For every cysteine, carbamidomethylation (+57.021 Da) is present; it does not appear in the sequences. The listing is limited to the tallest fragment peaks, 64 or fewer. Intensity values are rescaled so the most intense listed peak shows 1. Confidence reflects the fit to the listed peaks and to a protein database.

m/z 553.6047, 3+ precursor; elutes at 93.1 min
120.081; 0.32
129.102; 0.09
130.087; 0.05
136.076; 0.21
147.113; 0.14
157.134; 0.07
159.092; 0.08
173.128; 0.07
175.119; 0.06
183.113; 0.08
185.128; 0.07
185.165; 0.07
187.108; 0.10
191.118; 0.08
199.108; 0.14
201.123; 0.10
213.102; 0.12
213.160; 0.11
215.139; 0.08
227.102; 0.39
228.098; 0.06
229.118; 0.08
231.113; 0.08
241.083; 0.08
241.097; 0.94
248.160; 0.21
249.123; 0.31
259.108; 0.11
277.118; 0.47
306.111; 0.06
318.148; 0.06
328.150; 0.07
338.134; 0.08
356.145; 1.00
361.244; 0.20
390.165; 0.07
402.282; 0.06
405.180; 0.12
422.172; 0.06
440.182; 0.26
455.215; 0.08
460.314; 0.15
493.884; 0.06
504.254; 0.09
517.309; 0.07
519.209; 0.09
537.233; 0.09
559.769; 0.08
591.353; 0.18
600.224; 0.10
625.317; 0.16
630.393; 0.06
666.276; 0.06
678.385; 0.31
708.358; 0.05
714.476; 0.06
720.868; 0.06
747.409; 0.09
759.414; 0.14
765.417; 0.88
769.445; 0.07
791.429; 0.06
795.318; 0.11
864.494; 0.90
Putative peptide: (+42.01)-SFYPEEVSSMVLTK, 0.99
Mods: acetylation on the N-terminus; Chemical formula: C75H115N15O25S; Calculated mass: 1657.7909 Da; Mass error: +0.8 ppm; Intensity explained: 73%; From protein: Heat shock cognate 71 kDa protein (HSPA8, P11142); Observed mass: 1657.792 Da
What each peak is: 120.081 = imm. F | 129.102 = y1-H2O | 130.087 = y1-NH3 | 136.076 = imm. Y | 147.113 = y1 | 185.165 = VL-CO internal | 187.108 = VS internal | 199.108 = PE-CO internal | 201.123 = EV-CO internal | 213.160 = VL internal | 215.139 = LT internal | 227.102 = PE internal | 229.118 = EV internal | 248.160 = y2 | 249.123 = a2 | 259.108 = b2-H2O | 277.118 = b2 | 306.111 = SSM internal | 318.148 = SMV internal | 338.134 = PEE-H2O internal | 356.145 = PEE internal | 361.244 = y3 | 390.165 = YPE internal | 405.180 = VSSM internal | 422.172 = b3-H2O | 440.182 = b3 | 455.215 = PEEV internal | 460.314 = y4 | 519.209 = YPEE internal | 537.233 = b4 | 591.353 = y5 | 666.276 = b5 | 678.385 = y6 | 747.409 = y7-H2O | 765.417 = y7 | 795.318 = b6 | 864.494 = y8

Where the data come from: Sample organism: Homo sapiens. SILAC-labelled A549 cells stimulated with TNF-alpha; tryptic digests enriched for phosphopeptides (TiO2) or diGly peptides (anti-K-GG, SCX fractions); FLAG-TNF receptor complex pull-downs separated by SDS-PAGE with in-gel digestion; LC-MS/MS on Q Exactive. Sample conditions: strain: A549; material: cells; treatment: TNF-alpha; extract: FLAG-TNF receptor complex pull-down, in-gel digestion; method: SILAC labelling; fraction: 6. The protein sample was treated with trypsin for digestion. Fragmentation mode: HCD.